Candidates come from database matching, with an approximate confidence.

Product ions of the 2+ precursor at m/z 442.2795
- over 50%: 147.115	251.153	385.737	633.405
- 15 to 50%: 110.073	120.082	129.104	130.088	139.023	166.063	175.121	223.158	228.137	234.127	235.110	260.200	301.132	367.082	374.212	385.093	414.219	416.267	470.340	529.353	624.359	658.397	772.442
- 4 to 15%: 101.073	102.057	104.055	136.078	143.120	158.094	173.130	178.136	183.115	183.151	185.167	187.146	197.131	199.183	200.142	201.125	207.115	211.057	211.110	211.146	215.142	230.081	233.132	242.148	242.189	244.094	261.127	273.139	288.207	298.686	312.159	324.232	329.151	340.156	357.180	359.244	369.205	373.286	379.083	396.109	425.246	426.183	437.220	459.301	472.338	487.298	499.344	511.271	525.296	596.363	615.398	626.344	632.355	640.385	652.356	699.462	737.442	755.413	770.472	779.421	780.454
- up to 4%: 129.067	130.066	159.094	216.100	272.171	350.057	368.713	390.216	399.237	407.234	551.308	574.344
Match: LHYPILK 99%
Calculated monoisotopic mass: 882.5327 Da | Explained intensity: 45% | Bonds covered: 6 of 6 | Observed mass: 882.544 Da | Residues the ladder does not order: none
Fragment ions:
| m/z | ion |
|---|---|
| 251.153 | b2 |
| 385.737 | y6(2+) |
| 633.405 | y5 |
| 147.115 | y1 |
| 129.104 | y1-18 |
| 414.219 | b3 |
| 470.340 | y4 |
| 130.088 | y1-17 |
| 260.200 | y2 |
| 110.073 | H immonium |
| 223.158 | a2 |
| 624.359 | b5 |
| 374.212 | YPI internal |
| 324.232 | PIL internal |
| 136.078 | Y immonium |
| 511.271 | b4 |
| 487.298 | YPIL internal |
| 596.363 | a5 |
| 770.472 | y6 |
| 242.189 | y2-18 |
| 737.442 | b6 |
| 373.286 | y3 |

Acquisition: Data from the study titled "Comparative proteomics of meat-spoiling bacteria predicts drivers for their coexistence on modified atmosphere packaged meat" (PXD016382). Recorded for this sample: material: bacterial cells; medium: meat simulation medium; time: exponential growth phase. Digestion: trypsin. Acquisition details: instrument Q Exactive HF-X, fragmentation HCD.